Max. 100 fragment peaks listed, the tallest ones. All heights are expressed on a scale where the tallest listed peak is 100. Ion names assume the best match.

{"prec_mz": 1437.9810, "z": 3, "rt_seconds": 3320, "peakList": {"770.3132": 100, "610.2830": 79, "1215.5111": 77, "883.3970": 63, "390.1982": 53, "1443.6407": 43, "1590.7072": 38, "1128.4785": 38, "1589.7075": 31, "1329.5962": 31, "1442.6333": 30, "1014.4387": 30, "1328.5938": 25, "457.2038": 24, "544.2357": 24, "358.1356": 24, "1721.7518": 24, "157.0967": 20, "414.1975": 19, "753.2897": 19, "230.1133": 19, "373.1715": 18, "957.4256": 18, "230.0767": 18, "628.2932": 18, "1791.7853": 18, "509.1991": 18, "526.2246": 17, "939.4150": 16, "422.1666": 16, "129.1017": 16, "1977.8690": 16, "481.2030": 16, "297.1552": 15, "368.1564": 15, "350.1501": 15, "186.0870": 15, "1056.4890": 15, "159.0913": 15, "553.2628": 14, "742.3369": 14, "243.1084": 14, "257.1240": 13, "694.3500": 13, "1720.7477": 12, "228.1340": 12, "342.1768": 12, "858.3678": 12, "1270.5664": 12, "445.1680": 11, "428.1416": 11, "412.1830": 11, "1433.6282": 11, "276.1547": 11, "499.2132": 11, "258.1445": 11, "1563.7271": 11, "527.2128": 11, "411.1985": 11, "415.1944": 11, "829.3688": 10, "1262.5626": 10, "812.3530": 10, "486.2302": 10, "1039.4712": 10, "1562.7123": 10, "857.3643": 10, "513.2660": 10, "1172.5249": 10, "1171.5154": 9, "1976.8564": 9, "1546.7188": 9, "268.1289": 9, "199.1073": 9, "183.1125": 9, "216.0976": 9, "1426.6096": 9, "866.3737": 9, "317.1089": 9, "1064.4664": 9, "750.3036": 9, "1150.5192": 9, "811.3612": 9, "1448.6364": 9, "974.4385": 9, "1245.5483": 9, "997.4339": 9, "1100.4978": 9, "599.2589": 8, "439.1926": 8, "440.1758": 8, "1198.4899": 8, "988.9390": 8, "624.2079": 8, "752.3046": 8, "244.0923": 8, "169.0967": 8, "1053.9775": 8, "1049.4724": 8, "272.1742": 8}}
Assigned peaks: 770.3132 [y6], 610.2830 [y5], 1215.5111 [y10], 883.3970 [y7], 390.1982 [y3], 1443.6407 [y12 iso1], 1590.7072 [y13 iso1], 1128.4785 [y9], 1589.7075 [y13], 1329.5962 [y11 iso1], 1442.6333 [y12], 1014.4387 [y8], 1328.5938 [y11], 457.2038 [b5], 544.2357 [b6], 358.1356 [internal GAND], 157.0967 [b2], 414.1975 [internal PTSQ], 753.2897 [y6-NH3], 373.1715 [y3-NH3], 957.4256 [b10], 230.0767 [internal ND], 628.2932 [internal PTSQVD], 526.2246 [b6-H2O], 939.4150 [b10-H2O], 129.1017 [a2], 186.0870 [internal AN], 1056.4890 [b11], 159.0913 [Imm-W], 553.2628 [y4], 742.3369 [b8], 243.1084 [internal GAN], 257.1240 [internal AQG], 228.1340 [b3], 342.1768 [b4], 276.1547 [y2], 499.2132 [y8-NH3^2+], 258.1445 [y2-H2O], 527.2128 [b6-NH3], 829.3688 [b9], 1039.4712 [b11-NH3], 513.2660 [internal PTSQV], 1172.5249 [b12 iso1], 1171.5154 [b12], 1976.8564 [y34-H2O^2+], 268.1289 [y4-H2O^2+], 199.1073 [internal PT], 216.0976 [internal SQ], 866.3737 [y7-NH3], 317.1089 [internal NDS], 811.3612 [b9-H2O], 1245.5483 [y21-NH3^2+], 599.2589 [y10-H2O^2+], 439.1926 [b5-H2O], 440.1758 [b5-NH3], 1198.4899 [y10-NH3], 752.3046 [y6-H2O], 244.0923 [internal NE]
Top candidate: VGANDSPTSQVDNDNKYW(ox)IAQGQAM(ox)FNLSNMLC(cam)GYNEK - probable
Calculated mass: 4310.8943 Da | Error: +6.2 ppm | Share of listed intensity explained: 72% | Bond coverage: 22 of 37 | Neutral mass: 4310.921 Da | Order not fixed by the main ion series: V1-G2, P7-T8, N13-M25, E37-K38

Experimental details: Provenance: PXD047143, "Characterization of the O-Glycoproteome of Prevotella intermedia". Sample species: Prevotella intermedia ATCC 25611 = DSM 20706. Conditions of this sample: strain: ATCC 25611. Protease used: trypsin. MS instrument: Orbitrap Fusion Lumos.